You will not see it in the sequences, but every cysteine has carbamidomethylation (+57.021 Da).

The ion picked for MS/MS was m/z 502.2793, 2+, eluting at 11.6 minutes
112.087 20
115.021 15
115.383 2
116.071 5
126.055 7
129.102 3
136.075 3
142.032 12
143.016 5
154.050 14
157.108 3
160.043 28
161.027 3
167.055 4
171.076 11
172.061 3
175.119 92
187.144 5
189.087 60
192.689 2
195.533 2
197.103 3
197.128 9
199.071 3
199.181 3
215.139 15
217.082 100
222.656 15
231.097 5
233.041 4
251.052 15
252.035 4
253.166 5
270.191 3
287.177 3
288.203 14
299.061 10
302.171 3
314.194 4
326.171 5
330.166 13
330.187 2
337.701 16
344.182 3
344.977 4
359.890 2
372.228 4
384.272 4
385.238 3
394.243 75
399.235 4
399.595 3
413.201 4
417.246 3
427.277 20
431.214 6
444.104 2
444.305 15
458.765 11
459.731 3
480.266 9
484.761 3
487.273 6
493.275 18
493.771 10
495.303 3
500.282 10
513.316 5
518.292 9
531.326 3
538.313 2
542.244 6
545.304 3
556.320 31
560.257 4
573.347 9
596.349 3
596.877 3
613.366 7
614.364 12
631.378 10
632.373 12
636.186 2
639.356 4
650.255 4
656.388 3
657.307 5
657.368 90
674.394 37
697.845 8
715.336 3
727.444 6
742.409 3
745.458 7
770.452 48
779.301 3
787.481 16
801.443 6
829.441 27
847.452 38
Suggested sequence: unknown
Precursor neutral mass: 1002.544 Da

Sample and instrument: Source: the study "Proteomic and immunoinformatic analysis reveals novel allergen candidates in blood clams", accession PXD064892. Proteolysis: trypsin. The instrument was Orbitrap Exploris 240.